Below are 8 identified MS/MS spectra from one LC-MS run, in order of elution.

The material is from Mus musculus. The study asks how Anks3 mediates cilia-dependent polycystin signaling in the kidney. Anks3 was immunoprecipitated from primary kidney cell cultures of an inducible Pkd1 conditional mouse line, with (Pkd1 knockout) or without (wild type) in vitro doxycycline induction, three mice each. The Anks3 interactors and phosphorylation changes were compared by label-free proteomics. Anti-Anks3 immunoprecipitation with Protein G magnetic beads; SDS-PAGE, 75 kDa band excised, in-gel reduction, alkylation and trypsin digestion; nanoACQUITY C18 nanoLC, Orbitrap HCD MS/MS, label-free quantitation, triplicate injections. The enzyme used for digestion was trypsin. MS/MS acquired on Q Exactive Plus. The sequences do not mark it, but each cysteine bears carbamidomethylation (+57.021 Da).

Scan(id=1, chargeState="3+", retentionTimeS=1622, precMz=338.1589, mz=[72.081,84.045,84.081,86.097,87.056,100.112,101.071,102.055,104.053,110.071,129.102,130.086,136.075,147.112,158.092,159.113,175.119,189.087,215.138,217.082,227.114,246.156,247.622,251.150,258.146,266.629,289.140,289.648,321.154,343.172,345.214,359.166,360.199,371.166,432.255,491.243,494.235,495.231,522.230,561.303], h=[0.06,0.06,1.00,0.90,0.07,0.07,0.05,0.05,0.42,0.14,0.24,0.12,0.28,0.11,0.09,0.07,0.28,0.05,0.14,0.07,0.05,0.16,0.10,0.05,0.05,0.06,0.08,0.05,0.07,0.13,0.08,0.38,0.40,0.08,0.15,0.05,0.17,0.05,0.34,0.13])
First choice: SRDYMNAR 0.99
Elemental formula: C40H65N15O14S; Error: -0.7 ppm; Matched intensity: 41%; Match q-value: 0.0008; Organism: Mus musculus
Fragment ions:
87.06,imm N
104.05,imm M
136.08,imm Y
158.09,y1-NH3
175.12,y1
227.11,b2-NH3
246.16,y2
343.17,y3-NH3
359.17,b3
360.20,y3
491.24,y4
494.24,a4
522.23,b4

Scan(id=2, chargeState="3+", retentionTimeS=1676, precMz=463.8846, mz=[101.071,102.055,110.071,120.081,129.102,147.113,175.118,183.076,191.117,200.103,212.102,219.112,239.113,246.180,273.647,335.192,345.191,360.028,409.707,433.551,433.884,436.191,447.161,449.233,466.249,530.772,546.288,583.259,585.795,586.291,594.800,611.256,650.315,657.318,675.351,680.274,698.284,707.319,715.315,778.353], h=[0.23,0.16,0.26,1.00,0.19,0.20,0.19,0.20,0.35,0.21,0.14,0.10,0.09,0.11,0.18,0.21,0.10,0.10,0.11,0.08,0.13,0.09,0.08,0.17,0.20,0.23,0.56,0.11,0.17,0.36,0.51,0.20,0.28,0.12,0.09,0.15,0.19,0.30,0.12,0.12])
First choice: ENTHFSQPNSTK 0.90
Elemental formula: C58H88N18O22; Error: -0.1 ppm; Matched intensity: 44%; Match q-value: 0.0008; Organism: Mus musculus
Fragment ions:
101.07,imm Q
102.06,a1
110.07,imm H
120.08,imm F
129.10,y1-H2O
147.11,y1
273.65,y5++
335.19,y3
449.23,y4
546.29,y5
611.26,b5-H2O
657.32,y6-NH3
698.28,b6-H2O

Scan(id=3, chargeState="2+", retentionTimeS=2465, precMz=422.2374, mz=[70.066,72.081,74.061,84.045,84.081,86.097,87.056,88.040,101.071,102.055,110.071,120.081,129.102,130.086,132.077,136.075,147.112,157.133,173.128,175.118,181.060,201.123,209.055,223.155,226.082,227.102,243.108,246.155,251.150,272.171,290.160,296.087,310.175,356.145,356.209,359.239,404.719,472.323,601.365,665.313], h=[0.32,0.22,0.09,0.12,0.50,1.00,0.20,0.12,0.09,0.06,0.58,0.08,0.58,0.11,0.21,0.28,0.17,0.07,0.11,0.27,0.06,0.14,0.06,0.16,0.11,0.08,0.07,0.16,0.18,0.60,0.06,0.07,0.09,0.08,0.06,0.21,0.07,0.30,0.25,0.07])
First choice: NQELLAR 0.99
Elemental formula: C35H62N12O12; Error: -0.9 ppm; Matched intensity: 36%; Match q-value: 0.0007; Organism: Mus musculus
Fragment ions:
84.05,imm E-H2O
86.10,imm L/I
87.06,a1
101.07,imm Q
102.06,imm E
175.12,y1
226.08,b2-NH3
243.11,b2
246.16,y2
356.21,y6-H2O++
359.24,y3
472.32,y4
601.37,y5

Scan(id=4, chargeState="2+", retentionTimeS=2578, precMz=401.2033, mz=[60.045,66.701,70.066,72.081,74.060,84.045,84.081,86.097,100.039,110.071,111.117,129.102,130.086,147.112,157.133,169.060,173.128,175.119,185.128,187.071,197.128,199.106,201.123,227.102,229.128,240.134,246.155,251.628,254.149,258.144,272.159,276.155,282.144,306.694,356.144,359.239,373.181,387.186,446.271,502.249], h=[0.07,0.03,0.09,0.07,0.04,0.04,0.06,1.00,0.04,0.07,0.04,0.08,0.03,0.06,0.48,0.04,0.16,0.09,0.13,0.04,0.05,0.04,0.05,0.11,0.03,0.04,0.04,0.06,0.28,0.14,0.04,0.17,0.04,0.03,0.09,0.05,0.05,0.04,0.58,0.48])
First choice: (ac)-GSLPEEK 0.99
Elemental formula: C34H56N8O14; Error: +0.6 ppm; Matched intensity: 59%; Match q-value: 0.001; Organism: Mus musculus
Fragment ions:
60.05,imm S
70.07,imm P
84.05,imm E-H2O
84.08,imm K-NH3
86.10,imm L/I
100.04,b1
129.10,y1-H2O
130.09,y1-NH3
147.11,y1
169.06,b2-H2O
173.13,int SL-CO
187.07,b2
199.11,int PE-CO
201.12,int SL
227.10,int PE
251.63,y4++
258.14,y2-H2O
272.16,a3
276.16,y2
282.14,b3-H2O
356.14,int PEE
387.19,y3-H2O
502.25,y4

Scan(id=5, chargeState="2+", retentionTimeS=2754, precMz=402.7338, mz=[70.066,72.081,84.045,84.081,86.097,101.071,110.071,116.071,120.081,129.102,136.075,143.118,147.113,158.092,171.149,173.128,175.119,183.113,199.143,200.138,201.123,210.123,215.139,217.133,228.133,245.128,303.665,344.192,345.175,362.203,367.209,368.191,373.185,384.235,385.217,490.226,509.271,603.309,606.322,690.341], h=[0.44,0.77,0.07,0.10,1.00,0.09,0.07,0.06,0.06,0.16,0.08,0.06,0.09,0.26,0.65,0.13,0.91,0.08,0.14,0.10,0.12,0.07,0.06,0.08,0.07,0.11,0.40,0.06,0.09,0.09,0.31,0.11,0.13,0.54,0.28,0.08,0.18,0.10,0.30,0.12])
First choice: VVPFQSK 0.95
Elemental formula: C38H61N9O10; Error: -1.4 ppm; Matched intensity: 44%; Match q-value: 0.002; Organism: Mus musculus
Fragment ions:
70.07,imm P
72.08,imm V
84.05,imm Q-NH3
84.08,imm K-NH3
101.07,imm Q
120.08,imm F
129.10,y1-H2O
147.11,y1
171.15,a2
199.14,b2
303.67,y5++
344.19,y3-H2O
345.18,y3-NH3
362.20,y3
373.19,int PFQ
509.27,y4
606.32,y5

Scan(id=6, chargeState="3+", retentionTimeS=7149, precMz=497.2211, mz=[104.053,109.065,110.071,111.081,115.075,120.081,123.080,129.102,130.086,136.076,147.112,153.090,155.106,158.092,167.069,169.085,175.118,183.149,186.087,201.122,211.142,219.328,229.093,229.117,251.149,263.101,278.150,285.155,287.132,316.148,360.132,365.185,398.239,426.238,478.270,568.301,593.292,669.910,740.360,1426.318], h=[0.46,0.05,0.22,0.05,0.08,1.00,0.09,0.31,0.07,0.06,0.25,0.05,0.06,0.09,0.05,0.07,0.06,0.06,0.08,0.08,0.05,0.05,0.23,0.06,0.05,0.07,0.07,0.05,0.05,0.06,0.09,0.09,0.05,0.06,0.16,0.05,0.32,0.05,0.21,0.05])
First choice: NNMTASMFDLSMK 0.99
Elemental formula: C61H100N16O21S3; Error: +0.2 ppm; Matched intensity: 69%; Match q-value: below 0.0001
Fragment ions:
104.05,imm M
120.08,imm F
129.10,y1-H2O
130.09,y1-NH3
147.11,y1
201.12,int LS
229.09,b2
229.12,int DL
263.10,int FD
278.15,y2
316.15,int DLS
360.13,b3
365.19,y3
478.27,y4
593.29,y5
740.36,y6

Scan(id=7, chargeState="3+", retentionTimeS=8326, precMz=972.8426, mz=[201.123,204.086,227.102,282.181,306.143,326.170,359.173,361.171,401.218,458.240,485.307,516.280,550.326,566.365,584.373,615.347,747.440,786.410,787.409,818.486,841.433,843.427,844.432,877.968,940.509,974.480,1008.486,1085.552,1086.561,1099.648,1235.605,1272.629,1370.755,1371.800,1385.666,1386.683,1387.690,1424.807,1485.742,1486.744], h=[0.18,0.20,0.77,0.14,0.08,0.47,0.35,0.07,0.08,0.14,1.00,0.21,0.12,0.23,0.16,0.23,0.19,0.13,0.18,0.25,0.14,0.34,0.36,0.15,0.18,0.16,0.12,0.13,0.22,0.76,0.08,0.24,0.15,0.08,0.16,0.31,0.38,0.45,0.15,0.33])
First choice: AFSISSQNQQQSSVPEVPAIAYVPLQK 0.90
Elemental formula: C130H206N34O42; Error: +1.1 ppm; Matched intensity: 39%; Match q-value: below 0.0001; Organism: Mus musculus
Fragment ions:
282.18,int PAI
306.14,b3
326.17,int VPE
401.22,b4-H2O
485.31,y4
516.28,int PAIAY
550.33,y10++
584.37,y5
615.35,int PAIAYV
747.44,y6
1099.65,y10
1424.81,y13
Probably mixed in: VMQVVNWLEGPGSEQLR (2+), giving b3 359.17, b4 458.24, y7 786.41, y8 843.43, y10 1085.55, y12 1385.67

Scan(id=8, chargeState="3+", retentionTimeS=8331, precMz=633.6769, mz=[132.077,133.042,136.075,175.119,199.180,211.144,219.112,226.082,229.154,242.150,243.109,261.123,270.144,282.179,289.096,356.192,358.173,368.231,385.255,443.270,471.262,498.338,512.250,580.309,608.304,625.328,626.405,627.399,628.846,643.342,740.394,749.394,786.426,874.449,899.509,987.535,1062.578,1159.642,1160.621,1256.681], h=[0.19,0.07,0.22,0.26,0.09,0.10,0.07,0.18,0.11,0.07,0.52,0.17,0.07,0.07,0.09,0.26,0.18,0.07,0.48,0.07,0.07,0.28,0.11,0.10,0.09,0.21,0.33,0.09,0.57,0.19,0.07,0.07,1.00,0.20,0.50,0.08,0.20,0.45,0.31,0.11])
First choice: NQLSSLPPYICQLPLR 0.99
Elemental formula: C85H139N23O24S; Error: +0.2 ppm; Matched intensity: 80%; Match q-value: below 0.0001
Fragment ions:
133.04,imm C(cam)
136.08,imm Y
175.12,y1
211.14,int LP
226.08,b2-NH3
242.15,int QL
243.11,b2
261.12,int PY
289.10,int CQ
356.19,b3
368.23,y3-NH3
385.26,y3
471.26,int LPPY
498.34,y4
512.25,b5-H2O
580.31,y9++
625.33,b6-H2O
626.41,y5
628.85,y10++
643.34,b6
740.39,b7
786.43,y6
899.51,y7
1062.58,y8
1159.64,y9
1256.68,y10